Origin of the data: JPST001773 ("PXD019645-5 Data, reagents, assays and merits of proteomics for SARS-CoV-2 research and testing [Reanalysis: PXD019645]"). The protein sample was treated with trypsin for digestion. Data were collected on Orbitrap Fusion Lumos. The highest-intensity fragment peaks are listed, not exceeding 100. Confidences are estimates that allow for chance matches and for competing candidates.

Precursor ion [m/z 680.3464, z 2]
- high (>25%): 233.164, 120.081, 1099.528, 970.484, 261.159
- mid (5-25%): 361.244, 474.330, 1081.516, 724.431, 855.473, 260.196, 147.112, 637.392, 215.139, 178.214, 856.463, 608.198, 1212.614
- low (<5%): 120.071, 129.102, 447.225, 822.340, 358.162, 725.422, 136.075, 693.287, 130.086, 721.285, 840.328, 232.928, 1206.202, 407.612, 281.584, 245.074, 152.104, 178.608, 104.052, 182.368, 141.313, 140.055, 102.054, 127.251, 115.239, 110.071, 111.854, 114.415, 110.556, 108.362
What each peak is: {"102.054": "immonium E", "104.052": "immonium M", "120.081": "immonium F", "129.102": "y(1)-H2O", "130.086": "y(1)-NH3", "136.075": "immonium Y", "147.112": "y(1)", "215.139": "int LT", "233.164": "a(2)", "260.196": "y(2)", "261.159": "b(2)", "358.162": "int LED", "361.244": "y(3)", "474.330": "y(4)", "637.392": "y(5)", "724.431": "y(6)", "855.473": "y(7)", "970.484": "y(8)", "1081.516": "y(9)-H2O", "1099.528": "y(9)", "1212.614": "y(10)"}
Assignment: FLEDMSYLTLK (near certain, 99%)
Precursor mass error: -0.7 ppm
Precursor neutral mass: 1358.678 Da
Order not shown by the fragments: none